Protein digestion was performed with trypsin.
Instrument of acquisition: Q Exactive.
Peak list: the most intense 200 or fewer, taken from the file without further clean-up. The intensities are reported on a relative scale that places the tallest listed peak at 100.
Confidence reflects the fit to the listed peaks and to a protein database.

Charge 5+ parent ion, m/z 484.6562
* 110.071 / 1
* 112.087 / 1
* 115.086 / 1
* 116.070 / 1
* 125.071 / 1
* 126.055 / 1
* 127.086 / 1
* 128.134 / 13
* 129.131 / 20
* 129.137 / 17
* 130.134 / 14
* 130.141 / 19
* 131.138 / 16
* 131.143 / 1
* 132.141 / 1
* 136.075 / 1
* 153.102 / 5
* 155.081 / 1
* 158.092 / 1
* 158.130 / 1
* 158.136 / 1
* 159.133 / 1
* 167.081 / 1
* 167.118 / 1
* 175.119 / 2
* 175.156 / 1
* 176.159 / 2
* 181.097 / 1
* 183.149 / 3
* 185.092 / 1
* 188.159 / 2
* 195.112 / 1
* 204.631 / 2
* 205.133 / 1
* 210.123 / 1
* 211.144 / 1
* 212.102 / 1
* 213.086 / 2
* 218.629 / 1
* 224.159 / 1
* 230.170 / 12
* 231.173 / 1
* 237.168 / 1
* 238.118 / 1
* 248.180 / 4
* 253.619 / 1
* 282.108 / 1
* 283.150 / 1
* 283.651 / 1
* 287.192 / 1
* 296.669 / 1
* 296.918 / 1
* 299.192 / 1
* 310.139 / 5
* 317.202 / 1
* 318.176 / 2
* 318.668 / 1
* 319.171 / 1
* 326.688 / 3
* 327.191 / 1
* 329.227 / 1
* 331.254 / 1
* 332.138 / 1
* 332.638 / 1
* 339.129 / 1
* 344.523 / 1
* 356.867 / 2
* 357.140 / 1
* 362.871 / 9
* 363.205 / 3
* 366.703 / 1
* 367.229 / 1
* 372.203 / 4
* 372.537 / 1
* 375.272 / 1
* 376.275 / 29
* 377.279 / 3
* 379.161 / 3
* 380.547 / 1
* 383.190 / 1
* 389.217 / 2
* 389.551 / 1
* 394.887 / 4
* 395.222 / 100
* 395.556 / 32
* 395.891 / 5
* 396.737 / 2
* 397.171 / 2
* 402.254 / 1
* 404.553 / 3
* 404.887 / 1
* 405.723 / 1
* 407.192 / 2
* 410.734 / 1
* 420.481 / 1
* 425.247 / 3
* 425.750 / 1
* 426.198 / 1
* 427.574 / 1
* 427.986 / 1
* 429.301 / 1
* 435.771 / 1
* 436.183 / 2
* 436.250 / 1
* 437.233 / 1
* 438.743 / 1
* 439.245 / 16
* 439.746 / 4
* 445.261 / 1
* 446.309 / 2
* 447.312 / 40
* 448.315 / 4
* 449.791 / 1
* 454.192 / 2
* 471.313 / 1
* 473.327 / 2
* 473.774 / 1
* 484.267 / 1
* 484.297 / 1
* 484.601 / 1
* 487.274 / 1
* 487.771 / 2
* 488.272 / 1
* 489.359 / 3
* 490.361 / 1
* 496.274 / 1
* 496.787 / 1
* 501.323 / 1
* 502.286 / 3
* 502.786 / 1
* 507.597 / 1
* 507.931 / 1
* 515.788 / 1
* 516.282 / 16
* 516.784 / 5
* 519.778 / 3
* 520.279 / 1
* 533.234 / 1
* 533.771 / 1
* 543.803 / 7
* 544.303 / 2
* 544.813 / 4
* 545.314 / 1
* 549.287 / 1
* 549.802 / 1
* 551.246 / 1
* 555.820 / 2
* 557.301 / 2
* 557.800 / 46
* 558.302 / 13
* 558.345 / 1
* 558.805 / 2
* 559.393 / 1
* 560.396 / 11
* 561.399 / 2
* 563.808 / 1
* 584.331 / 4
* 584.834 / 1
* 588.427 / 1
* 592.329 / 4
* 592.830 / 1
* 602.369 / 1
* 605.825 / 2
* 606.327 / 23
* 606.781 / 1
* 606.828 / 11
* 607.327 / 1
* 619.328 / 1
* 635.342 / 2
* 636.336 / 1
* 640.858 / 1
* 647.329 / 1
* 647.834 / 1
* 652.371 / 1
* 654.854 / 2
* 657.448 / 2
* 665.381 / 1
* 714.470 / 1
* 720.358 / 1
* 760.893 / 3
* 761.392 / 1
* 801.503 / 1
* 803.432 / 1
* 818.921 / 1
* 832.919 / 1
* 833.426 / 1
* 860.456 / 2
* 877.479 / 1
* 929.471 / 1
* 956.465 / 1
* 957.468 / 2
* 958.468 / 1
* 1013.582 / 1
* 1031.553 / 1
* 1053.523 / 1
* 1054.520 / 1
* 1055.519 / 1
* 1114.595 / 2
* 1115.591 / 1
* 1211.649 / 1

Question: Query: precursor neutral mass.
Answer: In daltons, 2418.245, from (m/z − 1.00728) × 5.

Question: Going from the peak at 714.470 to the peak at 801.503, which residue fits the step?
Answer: The step is 87.033; serine (S) has residue mass 87.032 and matches it.

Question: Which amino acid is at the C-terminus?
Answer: K (lysine).

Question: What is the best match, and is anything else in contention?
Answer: {"(tmt)-HERPAGPGT(ph)PPPDSGPLAK(tmt)": "99%"}

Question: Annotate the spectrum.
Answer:
  110.071 Imm-H
  112.087 Imm-R-NH3
  127.086 int GP-CO
  128.134 reporter ion
  129.131 reporter ion
  129.137 reporter ion
  130.134 reporter ion
  130.141 reporter ion
  131.138 reporter ion
  131.143 reporter ion
  132.141 reporter ion 13C
  155.081 int GP
  167.118 int PP-CO
  183.149 int PL-CO
  185.092 int PD-CO
  195.112 int PP
  211.144 int PL
  212.102 int GPG
  213.086 int PD
  224.159 y2^2+
  230.170 intact tag
  231.173 intact tag 13C
  310.139 int PPD
  318.176 b3-NH3^2+
  326.688 b3^2+
  327.191 b3^2+ 13C
  329.227 y4^2+
  344.523 b8^3+
  357.140 int PDSG
  366.703 b4-NH3^2+
  367.229 b1
  376.275 y1
  377.279 y1 13C
  397.171 int PPDS
  407.192 int PPPD
  410.734 b5^2+
  429.301 y2-H2O
  439.245 b6^2+
  439.746 b6^2+ 13C
  447.312 y2
  448.315 y2 13C
  454.192 int PPDSG
  487.771 b7^2+
  488.272 b7^2+ 13C
  496.274 b2
  516.282 b8^2+
  516.784 b8^2+ 13C
  551.246 int PPPDSG
  555.820 y9^2+
  557.800 b9-H3PO4^2+
  558.302 b9-H3PO4^2+ 13C
  558.805 b9-H3PO4^2+ 13C2
  560.396 y3
  561.399 y3 13C
  606.327 b10-H3PO4^2+
  606.828 b10-H3PO4^2+ 13C
  607.327 b10-H3PO4^2+ 13C2
  635.342 b3-NH3
  652.371 b3
  654.854 b11-H3PO4^2+
  657.448 y4
  714.470 y5
  760.893 b13-H3PO4^2+
  761.392 b13-H3PO4^2+ 13C
  801.503 y6
  803.432 b5-NH3
  832.919 b15-H3PO4^2+
  833.426 b15-H3PO4^2+ 13C
  860.456 b6-NH3
  877.479 b6
  1013.582 y8
  1031.553 b8
  1114.595 b9-H3PO4
  1115.591 b9-H3PO4 13C
  1211.649 b10-H3PO4

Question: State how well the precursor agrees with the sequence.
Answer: We calculate m/z 484.6565, so the error is -0.7 ppm.

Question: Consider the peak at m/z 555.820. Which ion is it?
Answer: Peak at m/z 555.820, assigned y9^2+: the last 9 residues (PPDSGPLAK), charge 2+.

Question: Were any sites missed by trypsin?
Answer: None were missed.

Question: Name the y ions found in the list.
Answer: y1, y2, y3, y4, y5, y6, y8 and y9.